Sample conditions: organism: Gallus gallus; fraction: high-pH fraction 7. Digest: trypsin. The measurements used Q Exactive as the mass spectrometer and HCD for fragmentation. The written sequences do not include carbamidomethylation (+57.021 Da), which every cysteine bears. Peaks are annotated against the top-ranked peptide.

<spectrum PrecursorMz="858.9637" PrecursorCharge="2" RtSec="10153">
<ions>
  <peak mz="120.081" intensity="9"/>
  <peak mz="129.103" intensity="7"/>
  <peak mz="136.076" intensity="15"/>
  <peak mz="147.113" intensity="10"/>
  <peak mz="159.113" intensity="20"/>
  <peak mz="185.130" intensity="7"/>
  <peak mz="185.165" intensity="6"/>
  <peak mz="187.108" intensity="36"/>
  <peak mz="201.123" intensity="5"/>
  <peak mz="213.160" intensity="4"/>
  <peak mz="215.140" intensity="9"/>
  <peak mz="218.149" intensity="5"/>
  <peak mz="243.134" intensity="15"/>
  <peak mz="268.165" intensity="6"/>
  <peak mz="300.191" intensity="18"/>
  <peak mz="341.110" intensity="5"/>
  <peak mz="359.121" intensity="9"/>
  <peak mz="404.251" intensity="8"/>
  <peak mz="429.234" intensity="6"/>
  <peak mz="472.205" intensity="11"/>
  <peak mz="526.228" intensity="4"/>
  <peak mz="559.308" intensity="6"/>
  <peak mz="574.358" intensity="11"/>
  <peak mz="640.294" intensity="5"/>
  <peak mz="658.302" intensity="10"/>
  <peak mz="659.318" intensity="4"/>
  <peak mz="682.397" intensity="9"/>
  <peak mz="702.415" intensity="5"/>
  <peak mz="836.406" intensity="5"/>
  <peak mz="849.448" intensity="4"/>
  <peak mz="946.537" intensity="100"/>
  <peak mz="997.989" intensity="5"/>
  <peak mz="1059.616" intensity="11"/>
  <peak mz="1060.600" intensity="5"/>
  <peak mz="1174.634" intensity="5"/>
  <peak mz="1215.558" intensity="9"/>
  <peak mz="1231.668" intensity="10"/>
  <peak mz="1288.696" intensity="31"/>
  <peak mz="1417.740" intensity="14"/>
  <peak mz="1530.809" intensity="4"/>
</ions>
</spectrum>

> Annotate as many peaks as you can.
mz,ion
946.537,y9
187.108,b2
1288.696,y13
159.113,a2
300.191,b3
243.134,internal-LE
1417.740,y14
1059.616,y10
574.358,y6
1231.668,y12
658.302,b7
147.113,y1
120.081,imm F
215.140,internal-LE-CO
359.121,internal-EGGD
404.251,y4
129.103,y1-H2O
185.165,internal-VL-CO
429.234,b4
640.294,b7-H2O
201.123,internal-LS
702.415,y7
1174.634,y11
1530.809,y15
213.160,internal-VL

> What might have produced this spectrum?
SVLEGGDIPFQGLSGLK
Chance of being right: 0.99
Competing matches: n/a

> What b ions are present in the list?
b2, b3, b4 and b7.

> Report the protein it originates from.
Sorbin and SH3 domain containing 1 (SORBS1, A0A8V0ZRL0, Gallus gallus), residues 676 to 692.